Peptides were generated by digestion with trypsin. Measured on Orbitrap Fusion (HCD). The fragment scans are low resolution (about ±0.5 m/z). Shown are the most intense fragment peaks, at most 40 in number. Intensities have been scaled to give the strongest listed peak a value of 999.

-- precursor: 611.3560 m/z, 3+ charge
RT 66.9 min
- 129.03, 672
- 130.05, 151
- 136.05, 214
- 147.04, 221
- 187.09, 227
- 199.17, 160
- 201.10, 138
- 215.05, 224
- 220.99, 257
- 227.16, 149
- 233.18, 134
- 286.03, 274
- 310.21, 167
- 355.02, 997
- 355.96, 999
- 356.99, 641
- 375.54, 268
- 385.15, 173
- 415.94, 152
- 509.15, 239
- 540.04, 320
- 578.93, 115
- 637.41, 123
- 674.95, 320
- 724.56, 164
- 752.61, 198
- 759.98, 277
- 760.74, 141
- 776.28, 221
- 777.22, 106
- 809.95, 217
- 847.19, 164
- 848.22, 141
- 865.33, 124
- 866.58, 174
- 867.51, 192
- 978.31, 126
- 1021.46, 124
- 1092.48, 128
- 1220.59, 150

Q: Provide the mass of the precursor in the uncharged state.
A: Subtract 1.00728 from the m/z and multiply the result by 3: 1831.046 Da.

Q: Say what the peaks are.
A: 129.03 (y1-H2O) | 540.04 (y14³⁺) | 674.95 (y11²⁺) | 759.98 (y13²⁺) | 286.03 (a3) | 509.15 (y4) | 187.09 (a2) | 215.05 (b2) | 147.04 (y1) | 809.95 (y14²⁺) | 136.05 (immonium Y) | 385.15 (b4) | 310.21 (y2) | 724.56 (y12²⁺) | 1220.59 (y10) | 865.33 (y7) | 637.41 (y5)

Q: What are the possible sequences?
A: {"VDVAVKELLDLKAQYK": "99%"}

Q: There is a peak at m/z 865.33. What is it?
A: The peak at m/z 865.33 belongs to y7, i.e. the last 7 residues (DLKAQYK), charge 1+.

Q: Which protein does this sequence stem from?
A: Bifunctional glutamate/proline--tRNA ligase (eprs1.L, A0A8J1KP01), residues 1201 to 1216.

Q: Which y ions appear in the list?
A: y1, y2, y4, y5, y7, y10, y11, y12, y13 and y14.

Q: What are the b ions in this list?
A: b2 and b4.